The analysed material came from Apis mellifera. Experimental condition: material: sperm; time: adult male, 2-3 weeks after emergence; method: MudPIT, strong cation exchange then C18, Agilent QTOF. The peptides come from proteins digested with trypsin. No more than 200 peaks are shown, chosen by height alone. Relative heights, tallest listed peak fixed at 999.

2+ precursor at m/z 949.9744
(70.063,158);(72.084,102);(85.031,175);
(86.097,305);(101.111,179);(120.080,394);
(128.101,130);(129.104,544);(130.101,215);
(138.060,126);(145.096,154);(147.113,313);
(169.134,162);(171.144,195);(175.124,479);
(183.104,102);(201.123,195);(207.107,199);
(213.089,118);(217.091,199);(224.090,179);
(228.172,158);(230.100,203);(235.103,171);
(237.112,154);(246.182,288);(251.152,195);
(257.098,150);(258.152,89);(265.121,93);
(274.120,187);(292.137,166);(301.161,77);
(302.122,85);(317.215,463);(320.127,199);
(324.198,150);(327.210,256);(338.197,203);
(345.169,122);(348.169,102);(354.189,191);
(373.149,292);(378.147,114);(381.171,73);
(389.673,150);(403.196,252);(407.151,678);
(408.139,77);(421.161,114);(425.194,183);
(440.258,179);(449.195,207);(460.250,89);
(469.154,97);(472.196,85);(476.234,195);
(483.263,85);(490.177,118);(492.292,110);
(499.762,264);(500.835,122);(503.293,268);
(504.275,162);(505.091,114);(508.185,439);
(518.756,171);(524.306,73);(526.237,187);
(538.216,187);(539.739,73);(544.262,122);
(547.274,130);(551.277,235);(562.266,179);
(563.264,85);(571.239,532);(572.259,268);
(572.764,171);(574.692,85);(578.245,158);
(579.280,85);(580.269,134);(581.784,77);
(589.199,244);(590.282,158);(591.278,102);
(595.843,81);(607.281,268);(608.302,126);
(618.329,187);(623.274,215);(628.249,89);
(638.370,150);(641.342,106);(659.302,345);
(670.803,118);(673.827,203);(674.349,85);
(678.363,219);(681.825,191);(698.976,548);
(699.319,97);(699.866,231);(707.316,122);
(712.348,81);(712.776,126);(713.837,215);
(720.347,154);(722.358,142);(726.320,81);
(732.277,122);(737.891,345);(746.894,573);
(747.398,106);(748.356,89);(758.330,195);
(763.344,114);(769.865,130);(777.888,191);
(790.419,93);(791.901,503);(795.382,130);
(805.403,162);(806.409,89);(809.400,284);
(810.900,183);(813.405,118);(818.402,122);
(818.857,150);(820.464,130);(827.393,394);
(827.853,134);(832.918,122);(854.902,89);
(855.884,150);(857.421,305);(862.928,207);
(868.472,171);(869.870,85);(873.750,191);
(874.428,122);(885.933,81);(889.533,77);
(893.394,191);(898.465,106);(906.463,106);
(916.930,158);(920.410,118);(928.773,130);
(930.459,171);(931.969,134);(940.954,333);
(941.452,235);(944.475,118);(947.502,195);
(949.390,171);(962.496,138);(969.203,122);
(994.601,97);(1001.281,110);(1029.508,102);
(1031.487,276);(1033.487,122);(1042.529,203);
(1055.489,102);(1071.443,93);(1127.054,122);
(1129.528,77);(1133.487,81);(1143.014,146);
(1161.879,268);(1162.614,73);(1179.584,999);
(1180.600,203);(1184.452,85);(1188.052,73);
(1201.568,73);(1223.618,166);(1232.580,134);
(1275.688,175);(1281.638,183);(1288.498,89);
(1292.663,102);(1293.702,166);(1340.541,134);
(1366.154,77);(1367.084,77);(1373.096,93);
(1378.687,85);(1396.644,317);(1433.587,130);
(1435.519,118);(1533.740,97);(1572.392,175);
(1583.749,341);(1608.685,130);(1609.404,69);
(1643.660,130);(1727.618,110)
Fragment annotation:
| m/z | ion |
|---|---|
| 147.113 | y1 +K |
| 246.182 | y2 +V |
| 317.215 | y3 +A |
| 503.293 | y4 +W |
| 618.329 | y5 +D |
| 868.472 | y7 +HI |
| 1042.529 | y9 +SS |
| 1179.584 | y10 +H |
| 590.282 | y10++ |
| 1292.663 | y11 +I |
| 746.894 | y13++ +TV |
| 832.918 | y15++ +GD |
| 906.463 | y16++ +F |
| 235.103 | b2 +SF |
| 292.137 | b3 +G |
| 407.151 | b4 +D |
| 508.185 | b5 +T |
| 607.281 | b6 +V |
| 720.347 | b7 +I |
| 857.421 | b8 +H |
| 944.475 | b9 +S |
| 1031.487 | b10 +S |
| 1281.638 | b12 +HI |
| 1396.644 | b13 +D |
| 827.393 | b15++ +WA |
| 129.104 | y1-H2O |
| 228.172 | y2-H2O |
| 581.784 | y10-NH3++ |
| 1275.688 | y11-NH3 |
| 737.891 | y13-H2O++ |
| 795.382 | y14-H2O++ |
| 217.091 | b2-H2O |
| 274.120 | b3-H2O |
| 490.177 | b5-H2O |
| 1378.687 | b13-H2O |
| 818.402 | b15-H2O++ |
| 207.107 | a2 |
| 579.280 | a6 |
| 940.954 | precursor-H2O++ |
| 320.127 | internal-FGD |
| 373.149 | internal-DWA |
| 449.195 | internal-HSSH |
| 86.097 | Imm-L/I |
| 120.080 | Imm-F |
| 747.398 | y13++ isotope |
| 941.452 | precursor-H2O++ isotope |
| 1180.600 | y10 isotope |
Matches:
1) SFGDTVIHSSHIDWAVK - 99%
Mods: none; Elemental formula: C86H127N23O26; Calculated mass: 1897.9323 Da; Precursor mass error: +1.0 ppm; Bonds covered: 15 of 16; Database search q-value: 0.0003; Protein match: Uncharacterized protein LOC409179 (409179, A0A7M7R3E7); Location: 199-215